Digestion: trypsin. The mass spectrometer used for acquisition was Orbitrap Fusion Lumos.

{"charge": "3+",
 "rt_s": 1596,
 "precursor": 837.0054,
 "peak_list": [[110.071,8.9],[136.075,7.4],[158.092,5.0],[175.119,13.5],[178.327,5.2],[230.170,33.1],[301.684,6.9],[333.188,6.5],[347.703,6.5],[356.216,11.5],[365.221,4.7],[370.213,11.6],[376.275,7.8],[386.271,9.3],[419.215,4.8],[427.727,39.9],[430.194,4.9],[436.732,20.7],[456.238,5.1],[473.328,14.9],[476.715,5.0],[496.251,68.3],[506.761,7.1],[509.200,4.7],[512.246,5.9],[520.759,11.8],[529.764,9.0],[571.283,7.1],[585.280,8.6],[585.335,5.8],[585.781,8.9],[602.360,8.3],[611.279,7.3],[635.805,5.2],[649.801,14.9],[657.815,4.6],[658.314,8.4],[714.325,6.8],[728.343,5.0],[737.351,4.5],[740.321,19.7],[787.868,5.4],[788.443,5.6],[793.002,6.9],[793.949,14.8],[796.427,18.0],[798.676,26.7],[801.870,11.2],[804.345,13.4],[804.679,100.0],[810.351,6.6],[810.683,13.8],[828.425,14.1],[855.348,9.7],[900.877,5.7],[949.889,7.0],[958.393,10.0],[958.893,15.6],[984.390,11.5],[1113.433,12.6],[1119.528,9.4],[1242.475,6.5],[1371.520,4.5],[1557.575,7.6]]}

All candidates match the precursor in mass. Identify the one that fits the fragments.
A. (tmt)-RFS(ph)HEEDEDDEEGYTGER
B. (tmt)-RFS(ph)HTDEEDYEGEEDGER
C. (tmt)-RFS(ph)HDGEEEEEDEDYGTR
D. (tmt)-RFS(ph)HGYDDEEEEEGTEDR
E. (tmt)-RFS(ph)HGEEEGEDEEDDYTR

(tmt)-RFS(ph)HDGEEEEEDEDYGTR (C). Number of matched b and y ions: 2 for A, 2 for B, 13 for C, 2 for D and 2 for E.

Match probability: 0.99
Identified fragments:
  110.07 imm. H
  136.08 imm. Y
  158.09 y1-NH3
  175.12 y1
  230.17 intact tag
  301.68 b3-H3PO4²⁺
  333.19 y3
  370.21 b4-H3PO4²⁺
  386.27 b1
  427.73 b5-H3PO4²⁺
  456.24 b6-H3PO4²⁺
  476.72 b5²⁺
  496.25 y4
  520.76 b7-H3PO4²⁺
  585.28 b8-H3PO4²⁺
  585.78 b8-H3PO4²⁺ iso1
  602.36 b3-H3PO4
  611.28 y5
  649.80 b9-H3PO4²⁺
  714.33 b10-H3PO4²⁺
  740.32 y6
  804.35 parent-H3PO4³⁺
  855.35 y7
  900.88 b13-H3PO4²⁺
  958.39 b14-H3PO4²⁺
  958.89 b14-H3PO4²⁺ iso1
  984.39 y8
  1113.43 y9
  1242.48 y10
  1371.52 y11
  1557.58 y13